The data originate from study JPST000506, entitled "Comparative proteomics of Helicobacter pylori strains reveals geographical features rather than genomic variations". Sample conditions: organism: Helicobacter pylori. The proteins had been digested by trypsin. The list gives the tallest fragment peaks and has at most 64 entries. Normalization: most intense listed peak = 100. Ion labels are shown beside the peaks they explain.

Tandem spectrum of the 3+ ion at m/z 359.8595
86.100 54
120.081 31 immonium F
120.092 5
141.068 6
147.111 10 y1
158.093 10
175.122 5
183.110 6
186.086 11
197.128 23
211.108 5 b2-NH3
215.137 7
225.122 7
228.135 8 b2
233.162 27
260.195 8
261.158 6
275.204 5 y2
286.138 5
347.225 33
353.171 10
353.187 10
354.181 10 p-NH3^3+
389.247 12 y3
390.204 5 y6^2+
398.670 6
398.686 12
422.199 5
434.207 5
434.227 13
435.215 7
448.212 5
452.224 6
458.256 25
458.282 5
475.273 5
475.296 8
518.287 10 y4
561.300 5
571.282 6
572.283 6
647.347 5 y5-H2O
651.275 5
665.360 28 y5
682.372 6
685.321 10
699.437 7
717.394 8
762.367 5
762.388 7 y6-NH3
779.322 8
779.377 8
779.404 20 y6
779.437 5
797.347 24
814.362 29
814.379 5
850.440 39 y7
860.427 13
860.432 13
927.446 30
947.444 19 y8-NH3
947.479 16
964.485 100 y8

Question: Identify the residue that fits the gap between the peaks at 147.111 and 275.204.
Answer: The gap amounts to 128.093; the matching residue is lysine (K) at residue mass 128.095.

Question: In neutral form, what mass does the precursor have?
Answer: The value is 1076.557 Da, the product of (m/z − 1.00728) and 3.

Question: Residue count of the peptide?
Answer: Residue count: 9.

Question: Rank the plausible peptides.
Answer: INANFENKK
Chance of being right: 0.99

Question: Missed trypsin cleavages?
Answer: n = 1; after K8.